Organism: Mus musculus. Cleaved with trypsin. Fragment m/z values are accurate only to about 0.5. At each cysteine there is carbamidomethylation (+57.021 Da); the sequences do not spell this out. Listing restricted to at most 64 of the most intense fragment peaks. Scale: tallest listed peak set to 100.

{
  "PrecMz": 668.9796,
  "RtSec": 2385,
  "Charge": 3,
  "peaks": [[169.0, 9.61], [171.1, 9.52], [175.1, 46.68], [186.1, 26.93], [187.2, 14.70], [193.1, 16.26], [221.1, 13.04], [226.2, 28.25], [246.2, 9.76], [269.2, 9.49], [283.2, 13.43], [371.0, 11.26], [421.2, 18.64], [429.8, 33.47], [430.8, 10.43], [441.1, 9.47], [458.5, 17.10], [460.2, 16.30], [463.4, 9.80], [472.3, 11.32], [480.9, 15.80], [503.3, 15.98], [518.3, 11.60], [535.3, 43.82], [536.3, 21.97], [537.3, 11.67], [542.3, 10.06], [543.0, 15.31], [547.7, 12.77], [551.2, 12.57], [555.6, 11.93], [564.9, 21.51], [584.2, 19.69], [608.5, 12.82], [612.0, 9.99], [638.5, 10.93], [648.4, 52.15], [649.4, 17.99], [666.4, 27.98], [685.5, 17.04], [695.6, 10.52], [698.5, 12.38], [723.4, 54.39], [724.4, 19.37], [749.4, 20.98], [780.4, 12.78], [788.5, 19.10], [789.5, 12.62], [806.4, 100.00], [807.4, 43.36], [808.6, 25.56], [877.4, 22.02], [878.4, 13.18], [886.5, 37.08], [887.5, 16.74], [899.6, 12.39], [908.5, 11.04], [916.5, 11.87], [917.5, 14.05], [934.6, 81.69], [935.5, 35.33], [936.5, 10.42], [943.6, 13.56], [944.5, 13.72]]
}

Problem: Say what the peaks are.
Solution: y1 at 175.1, a2 at 193.1, b2 at 221.1, y3 at 421.2, b9-H2O 2+ at 463.4, b9 2+ at 472.3, b5 at 503.3, y4 at 535.3, b11 2+ at 564.9, y5 at 648.4, y5 isotope at 649.4, b6 at 666.4, b7 at 723.4, b7 isotope at 724.4, y6 at 749.4, y15 2+ at 780.4, y7 at 806.4, y7 isotope at 807.4, y8 at 877.4, y8 isotope at 878.4, b8 at 886.5, b8 isotope at 887.5, y9 at 934.6, y9 isotope at 935.5, b9 at 943.6

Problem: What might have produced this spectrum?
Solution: YGPKGYGYGQGAGTLNMDR (99%)

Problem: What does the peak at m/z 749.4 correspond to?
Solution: The peak at m/z 749.4 is y6: the last 6 residues (TLNMDR), charge 1+.

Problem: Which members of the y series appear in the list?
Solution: y1, y3, y4, y5, y6, y7, y8, y9 and y15.

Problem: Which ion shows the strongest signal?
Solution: m/z 806.4 corresponds to y7, i.e. the last 7 residues (GTLNMDR), charge 1+.

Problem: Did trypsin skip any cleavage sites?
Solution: 1, on the C-terminal side of K4.